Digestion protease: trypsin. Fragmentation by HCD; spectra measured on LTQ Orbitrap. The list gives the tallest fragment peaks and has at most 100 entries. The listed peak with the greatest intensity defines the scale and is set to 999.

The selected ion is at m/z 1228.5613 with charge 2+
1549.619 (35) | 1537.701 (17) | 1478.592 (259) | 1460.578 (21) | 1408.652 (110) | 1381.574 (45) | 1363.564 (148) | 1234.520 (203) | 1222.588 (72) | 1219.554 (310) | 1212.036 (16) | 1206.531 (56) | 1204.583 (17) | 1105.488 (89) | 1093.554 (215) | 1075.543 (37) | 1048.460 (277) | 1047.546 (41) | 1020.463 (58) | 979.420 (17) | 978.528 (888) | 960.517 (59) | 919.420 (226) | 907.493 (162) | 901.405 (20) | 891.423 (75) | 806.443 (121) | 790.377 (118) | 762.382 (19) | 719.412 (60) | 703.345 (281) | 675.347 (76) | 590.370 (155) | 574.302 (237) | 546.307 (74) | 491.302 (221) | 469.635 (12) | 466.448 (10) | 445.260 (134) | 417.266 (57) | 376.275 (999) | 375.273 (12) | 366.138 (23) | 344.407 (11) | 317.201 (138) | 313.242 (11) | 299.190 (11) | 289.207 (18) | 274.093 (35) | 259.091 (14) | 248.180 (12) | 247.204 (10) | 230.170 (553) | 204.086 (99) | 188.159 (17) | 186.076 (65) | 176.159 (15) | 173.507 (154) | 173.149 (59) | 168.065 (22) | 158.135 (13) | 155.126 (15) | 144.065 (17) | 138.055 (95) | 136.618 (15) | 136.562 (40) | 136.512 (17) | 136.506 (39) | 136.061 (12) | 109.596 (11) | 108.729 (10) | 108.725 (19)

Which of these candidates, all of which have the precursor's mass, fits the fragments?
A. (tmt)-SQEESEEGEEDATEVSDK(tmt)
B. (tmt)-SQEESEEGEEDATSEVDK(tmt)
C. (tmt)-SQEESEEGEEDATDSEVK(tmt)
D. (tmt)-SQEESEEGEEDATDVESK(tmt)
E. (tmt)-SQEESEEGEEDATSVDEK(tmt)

(tmt)-SQEESEEGEEDATSEVDK(tmt), candidate B. b and y ions matched in the spectrum: 21 for A, 23 for B, 20 for C, 20 for D and 21 for E.

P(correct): 99%
Fragment assignments: 376.28 [y1], 978.53 [y7], 230.17 [cleaved tag], 1219.55 [precursor-H2O²⁺], 703.35 [b4], 1048.46 [b7], 1478.59 [b11], 574.30 [b3], 919.42 [b6], 491.30 [y2], 1093.55 [y8], 1234.52 [b9], 907.49 [y6], 590.37 [y3], 1363.56 [b10], 317.20 [b1], 445.26 [b2], 806.44 [y5], 790.38 [b5], 1408.65 [y11], 1105.49 [b8], 675.35 [a4], 891.42 [a6], 546.31 [a3], 1222.59 [y9], 719.41 [y4], 960.52 [y7-H2O], 1020.46 [a7], 417.27 [a2], 1206.53 [a9], 1075.54 [y8-H2O], 1549.62 [b12], 1460.58 [b11-H2O], 901.41 [b6-H2O], 762.38 [a5], 289.21 [a1], 1537.70 [y12], 1204.58 [y9-H2O], 259.09 [EE internal]